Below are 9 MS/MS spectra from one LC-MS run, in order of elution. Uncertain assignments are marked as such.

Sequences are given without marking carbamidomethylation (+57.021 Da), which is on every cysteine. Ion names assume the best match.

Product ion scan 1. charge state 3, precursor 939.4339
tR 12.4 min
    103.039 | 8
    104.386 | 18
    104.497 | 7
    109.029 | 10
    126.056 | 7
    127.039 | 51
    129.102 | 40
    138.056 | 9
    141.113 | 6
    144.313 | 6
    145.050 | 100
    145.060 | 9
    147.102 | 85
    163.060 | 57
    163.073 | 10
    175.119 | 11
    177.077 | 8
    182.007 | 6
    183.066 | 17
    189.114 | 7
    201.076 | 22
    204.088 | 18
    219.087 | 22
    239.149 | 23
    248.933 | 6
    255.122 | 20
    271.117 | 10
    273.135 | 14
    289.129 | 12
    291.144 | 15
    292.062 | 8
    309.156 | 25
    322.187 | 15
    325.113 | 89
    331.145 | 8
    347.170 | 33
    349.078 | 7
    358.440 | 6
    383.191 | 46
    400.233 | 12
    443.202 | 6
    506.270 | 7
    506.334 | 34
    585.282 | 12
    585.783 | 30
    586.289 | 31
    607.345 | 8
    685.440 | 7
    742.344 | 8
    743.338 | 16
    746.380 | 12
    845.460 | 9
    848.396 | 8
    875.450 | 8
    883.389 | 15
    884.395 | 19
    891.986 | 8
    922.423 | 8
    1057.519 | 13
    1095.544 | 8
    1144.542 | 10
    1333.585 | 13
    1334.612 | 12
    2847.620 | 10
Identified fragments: 175.12 y1 +R, 400.23 y3 +PQ, 746.38 y7, 845.46 y8 +V, 1057.52 y10 +PD, 1144.54 y11 +S, 239.15 b2-H2O
Interpretation: KQVGGGGGSGPNSTGGDGSNSPDVGTSTPQR isolated at M+1, uncertain

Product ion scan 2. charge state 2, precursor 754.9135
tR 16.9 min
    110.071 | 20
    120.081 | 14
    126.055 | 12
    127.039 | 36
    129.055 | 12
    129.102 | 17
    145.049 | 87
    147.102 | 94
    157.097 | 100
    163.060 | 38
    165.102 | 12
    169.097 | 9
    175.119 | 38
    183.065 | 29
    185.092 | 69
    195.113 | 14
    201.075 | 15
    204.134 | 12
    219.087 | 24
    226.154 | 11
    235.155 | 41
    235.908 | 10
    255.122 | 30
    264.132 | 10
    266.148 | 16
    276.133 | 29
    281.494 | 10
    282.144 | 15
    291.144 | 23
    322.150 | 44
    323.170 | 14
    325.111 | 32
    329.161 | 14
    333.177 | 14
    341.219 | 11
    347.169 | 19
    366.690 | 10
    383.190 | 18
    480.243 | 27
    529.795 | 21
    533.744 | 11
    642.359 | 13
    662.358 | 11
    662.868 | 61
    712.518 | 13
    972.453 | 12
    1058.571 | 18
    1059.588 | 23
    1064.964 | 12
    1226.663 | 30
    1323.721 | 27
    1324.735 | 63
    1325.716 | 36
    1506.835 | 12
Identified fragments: 175.12 y1 +R, 1058.57 y9, 529.80 y9(2+), 1226.66 y11 +PA, 1323.72 y12 +P, 662.36 y12(2+), 185.09 b2 +SP, 282.14 b3 +P, 264.13 b3-H2O, 642.36 b7-H2O, 157.10 a2, 266.15 internal-PPA, 110.07 Imm-H, 1324.74 y12 iso1
Interpretation: SPPPAPLTNHHLAR isolated at M+1, uncertain

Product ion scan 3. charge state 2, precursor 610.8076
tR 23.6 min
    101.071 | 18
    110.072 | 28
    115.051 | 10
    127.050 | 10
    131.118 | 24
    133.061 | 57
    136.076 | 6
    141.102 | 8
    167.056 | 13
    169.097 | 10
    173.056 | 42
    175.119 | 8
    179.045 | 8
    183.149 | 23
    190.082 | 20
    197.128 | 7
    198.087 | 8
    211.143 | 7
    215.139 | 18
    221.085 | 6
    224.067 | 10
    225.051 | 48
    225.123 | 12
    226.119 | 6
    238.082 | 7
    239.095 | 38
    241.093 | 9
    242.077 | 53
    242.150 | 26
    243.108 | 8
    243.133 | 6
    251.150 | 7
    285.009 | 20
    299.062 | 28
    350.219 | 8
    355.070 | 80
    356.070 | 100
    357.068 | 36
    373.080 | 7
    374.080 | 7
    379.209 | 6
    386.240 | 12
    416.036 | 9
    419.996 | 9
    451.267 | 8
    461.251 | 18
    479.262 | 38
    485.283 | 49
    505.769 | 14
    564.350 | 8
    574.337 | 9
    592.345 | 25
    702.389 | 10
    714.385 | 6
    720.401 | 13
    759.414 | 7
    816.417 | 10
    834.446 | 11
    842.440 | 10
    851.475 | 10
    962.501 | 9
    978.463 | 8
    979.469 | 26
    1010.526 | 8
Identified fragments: nothing assigned
Interpretation: none found

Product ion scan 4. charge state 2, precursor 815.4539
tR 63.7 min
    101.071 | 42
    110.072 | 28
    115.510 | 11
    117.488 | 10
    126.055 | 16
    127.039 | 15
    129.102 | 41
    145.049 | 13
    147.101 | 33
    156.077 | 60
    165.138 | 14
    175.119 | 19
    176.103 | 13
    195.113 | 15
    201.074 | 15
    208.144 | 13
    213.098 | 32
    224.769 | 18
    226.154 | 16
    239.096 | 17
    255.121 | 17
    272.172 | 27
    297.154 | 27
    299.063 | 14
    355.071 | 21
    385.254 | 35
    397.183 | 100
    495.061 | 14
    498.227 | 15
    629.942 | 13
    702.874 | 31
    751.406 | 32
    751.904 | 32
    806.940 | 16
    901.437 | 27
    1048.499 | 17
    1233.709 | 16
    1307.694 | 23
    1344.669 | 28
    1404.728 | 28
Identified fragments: 156.08 y1 +H, 213.10 y2 +G, 397.18 y4 +PS, 498.23 y5 +T, 1307.69 y13, 1404.73 y14 +P, 702.87 y14(2+), 751.41 y15(2+) +P, 226.15 b2 +KP, 1233.71 b12, 208.14 b2-H2O, 806.94 prec-NH3(2+), 195.11 internal-PP, 101.07 Imm-Q, 110.07 Imm-H, 751.90 y15(2+) iso1
Interpretation: KPPPVTALQVTTPSGH, probable

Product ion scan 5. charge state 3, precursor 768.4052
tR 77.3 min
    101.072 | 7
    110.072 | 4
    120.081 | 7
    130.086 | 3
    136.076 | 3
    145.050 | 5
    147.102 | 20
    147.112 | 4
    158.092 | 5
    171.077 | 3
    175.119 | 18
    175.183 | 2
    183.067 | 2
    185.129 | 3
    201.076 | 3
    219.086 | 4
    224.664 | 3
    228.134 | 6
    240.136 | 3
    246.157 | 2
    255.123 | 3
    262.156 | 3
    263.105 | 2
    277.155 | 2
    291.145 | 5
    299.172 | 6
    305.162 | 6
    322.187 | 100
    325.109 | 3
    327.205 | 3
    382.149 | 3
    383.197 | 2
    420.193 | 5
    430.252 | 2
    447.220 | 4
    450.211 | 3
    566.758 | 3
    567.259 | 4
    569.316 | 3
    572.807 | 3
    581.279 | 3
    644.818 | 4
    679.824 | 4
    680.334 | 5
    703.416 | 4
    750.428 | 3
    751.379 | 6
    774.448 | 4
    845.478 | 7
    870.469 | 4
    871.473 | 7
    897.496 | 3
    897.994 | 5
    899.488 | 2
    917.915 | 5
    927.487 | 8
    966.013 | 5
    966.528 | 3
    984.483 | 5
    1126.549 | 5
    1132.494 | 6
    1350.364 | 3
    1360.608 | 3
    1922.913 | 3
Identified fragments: 175.12 y1 +R, 262.16 y2 +S, 703.42 y6, 774.45 y7 +A, 845.48 y8 +A, 897.50 y19(2+), 966.01 y20(2+) +H, 255.12 b5(2+), 679.82 b15(2+), 158.09 y1-NH3, 101.07 Imm-Q, 110.07 Imm-H, 897.99 y19(2+) iso1
Interpretation: AATQHGPRPGADGAAVAASQLLSR isolated at M+1, favoured; else AATQ[Deamidated]HGPRPGADGAAVAASQLLSR, outside chance

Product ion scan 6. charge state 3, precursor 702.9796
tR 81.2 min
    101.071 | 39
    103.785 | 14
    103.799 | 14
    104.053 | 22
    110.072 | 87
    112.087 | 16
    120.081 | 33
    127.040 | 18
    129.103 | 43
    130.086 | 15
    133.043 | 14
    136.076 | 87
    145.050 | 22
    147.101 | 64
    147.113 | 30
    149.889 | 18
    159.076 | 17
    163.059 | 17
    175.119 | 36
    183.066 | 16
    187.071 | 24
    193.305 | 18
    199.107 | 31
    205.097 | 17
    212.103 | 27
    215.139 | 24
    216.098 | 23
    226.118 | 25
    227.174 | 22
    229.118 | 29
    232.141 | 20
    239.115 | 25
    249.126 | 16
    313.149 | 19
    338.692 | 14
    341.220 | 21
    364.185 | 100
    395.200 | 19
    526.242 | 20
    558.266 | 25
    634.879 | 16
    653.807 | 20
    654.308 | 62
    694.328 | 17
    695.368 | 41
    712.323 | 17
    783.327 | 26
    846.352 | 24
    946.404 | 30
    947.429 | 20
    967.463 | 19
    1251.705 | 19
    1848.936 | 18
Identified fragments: 175.12 y1 +R, 232.14 y2 +G, 395.20 y3 +Y, 526.24 y4 +M, 654.31 y5 +Q, 946.40 y7 +YE, 558.27 b5, 846.35 b8 +AGC, 101.07 Imm-Q, 104.05 Imm-M, 110.07 Imm-H, 112.09 Imm-R-NH3, 133.04 Imm-C(cam), 136.08 Imm-Y
Interpretation: YGTHVAGCVSQYEQMYGR isolated at M+1, probable

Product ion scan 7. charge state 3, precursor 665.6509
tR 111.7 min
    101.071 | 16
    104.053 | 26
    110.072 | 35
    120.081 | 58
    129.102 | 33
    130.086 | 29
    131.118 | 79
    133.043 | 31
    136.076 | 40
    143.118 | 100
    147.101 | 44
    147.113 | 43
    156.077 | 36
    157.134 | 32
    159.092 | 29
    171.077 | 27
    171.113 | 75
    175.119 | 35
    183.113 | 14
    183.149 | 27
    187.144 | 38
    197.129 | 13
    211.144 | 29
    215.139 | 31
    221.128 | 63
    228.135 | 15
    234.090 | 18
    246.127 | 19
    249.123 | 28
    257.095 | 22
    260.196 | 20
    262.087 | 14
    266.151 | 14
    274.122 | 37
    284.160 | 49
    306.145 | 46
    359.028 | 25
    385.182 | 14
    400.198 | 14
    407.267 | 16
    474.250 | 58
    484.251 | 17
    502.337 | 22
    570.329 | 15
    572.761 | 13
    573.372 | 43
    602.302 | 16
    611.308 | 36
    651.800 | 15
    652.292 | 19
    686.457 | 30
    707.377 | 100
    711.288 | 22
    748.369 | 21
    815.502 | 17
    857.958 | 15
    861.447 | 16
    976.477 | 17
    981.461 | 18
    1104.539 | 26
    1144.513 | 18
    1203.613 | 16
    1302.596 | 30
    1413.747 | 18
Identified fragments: 147.11 y1 +K, 260.20 y2 +L, 407.27 y3 +F, 570.33 y4 +Y, 981.46 y7 +CNH, 1144.51 y8 +Y, 572.76 y8(2+), 1302.60 y10 +GT, 651.80 y10(2+), 274.12 b2 +IC, 129.10 y1-H2O, 130.09 y1-NH3, 246.13 a2, 228.14 internal-GIG, 306.15 internal-TFG, 110.07 Imm-H, 120.08 Imm-F, 133.04 Imm-C(cam), 136.08 Imm-Y
Interpretation: ICTFGIGTYCNHYFLK isolated at M+1, secure

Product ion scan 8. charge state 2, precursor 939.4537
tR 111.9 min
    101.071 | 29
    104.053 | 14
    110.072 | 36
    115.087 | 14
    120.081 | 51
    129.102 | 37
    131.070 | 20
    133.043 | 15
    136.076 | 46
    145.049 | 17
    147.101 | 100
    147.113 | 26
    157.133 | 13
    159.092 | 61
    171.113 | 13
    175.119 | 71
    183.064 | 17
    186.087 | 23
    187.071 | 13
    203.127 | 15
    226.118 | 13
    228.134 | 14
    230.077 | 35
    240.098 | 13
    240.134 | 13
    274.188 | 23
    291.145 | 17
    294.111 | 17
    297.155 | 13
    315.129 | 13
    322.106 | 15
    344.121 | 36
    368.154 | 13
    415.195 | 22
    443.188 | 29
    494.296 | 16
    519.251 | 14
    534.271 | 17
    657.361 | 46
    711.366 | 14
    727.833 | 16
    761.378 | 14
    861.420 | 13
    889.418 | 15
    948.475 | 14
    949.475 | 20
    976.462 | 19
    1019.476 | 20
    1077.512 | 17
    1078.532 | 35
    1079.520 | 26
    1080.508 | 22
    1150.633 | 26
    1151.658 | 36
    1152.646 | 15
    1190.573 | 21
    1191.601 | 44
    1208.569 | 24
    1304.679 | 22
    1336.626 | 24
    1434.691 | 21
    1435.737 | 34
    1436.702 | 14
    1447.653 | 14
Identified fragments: nothing assigned
Interpretation: not identified

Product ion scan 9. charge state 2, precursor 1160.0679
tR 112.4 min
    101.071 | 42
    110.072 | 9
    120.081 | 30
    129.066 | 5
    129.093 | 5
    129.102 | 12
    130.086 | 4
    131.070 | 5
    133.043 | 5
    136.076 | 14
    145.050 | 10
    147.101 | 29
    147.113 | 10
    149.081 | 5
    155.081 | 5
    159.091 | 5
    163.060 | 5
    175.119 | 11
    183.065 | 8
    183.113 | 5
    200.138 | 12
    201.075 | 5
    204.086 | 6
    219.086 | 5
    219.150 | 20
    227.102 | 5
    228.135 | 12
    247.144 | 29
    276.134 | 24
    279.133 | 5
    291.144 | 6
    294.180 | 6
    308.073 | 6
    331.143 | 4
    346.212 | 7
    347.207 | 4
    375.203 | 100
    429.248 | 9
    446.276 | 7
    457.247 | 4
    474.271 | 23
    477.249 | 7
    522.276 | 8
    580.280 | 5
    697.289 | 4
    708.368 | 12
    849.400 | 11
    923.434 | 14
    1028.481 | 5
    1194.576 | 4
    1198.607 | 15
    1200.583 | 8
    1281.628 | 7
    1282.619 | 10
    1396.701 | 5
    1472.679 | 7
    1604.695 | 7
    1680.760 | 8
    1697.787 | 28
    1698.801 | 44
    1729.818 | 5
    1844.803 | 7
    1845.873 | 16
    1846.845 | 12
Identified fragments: 147.11 y1 +K, 294.18 y2 +F, 1198.61 y10, 1697.79 y15, 849.40 y15(2+), 247.14 b2 +VF, 375.20 b3 +Q, 474.27 b4 +V, 129.10 y1-H2O, 130.09 y1-NH3, 1680.76 y15-NH3, 457.25 b4-NH3, 219.15 a2, 347.21 a3, 446.28 a4, 101.07 Imm-Q, 120.08 Imm-F, 136.08 Imm-Y, 1698.80 y15 iso1
Interpretation: VFQVFPESADMRPYGQATFK isolated at M+1, outside chance; else VFQVFPESADMRPYGQ[Deamidated]ATFK, outside chance

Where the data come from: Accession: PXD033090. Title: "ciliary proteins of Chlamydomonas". The sample originates from Chlamydomonas reinhardtii. The study asks how different transition zone proteins control the protein composition of cilia in Chlamydomonas reinhardtii. Cilia were isolated from wild type and three transition zone mutants (tctn1, cep290, nphp4) and profiled by label-free proteomics. Sample conditions: strain: 21gr (CC-1690, mt+); genotype: wild type; material: cilia. Digestion protease: trypsin. Note that the data were acquired on Q Exactive HF with HCD fragmentation.